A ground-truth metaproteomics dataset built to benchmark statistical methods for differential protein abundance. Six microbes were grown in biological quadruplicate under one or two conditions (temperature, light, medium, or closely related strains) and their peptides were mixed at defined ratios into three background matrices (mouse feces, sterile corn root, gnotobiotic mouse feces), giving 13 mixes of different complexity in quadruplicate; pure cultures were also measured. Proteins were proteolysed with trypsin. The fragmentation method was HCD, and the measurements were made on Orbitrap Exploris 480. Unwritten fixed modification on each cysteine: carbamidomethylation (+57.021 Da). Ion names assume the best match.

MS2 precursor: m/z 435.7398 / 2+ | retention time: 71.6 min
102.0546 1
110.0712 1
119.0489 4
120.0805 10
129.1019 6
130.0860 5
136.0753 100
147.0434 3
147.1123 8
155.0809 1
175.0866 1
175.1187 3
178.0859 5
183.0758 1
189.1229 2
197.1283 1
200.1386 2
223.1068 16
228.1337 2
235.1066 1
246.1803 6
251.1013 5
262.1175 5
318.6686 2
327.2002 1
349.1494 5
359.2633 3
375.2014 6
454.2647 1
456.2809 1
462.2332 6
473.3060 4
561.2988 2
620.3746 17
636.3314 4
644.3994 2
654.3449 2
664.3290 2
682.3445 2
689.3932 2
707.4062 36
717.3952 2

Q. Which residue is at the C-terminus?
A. K, lysine.

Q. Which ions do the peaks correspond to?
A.
120.0805  immonium F
129.1019  y1-H2O
130.0860  y1-NH3
136.0753  immonium Y
147.1123  y1
200.1386  int NL-CO
223.1068  a2
228.1337  int NL
235.1066  int SF
246.1803  y2
251.1013  b2
262.1175  int FN
327.2002  int NLV
349.1494  int SFN
359.2633  y3
375.2014  int FNL
456.2809  y4-NH3
462.2332  int SFNL
473.3060  y4
620.3746  y5
689.3932  y6-H2O
707.4062  y6

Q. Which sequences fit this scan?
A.
1. YSFNLVK, 99%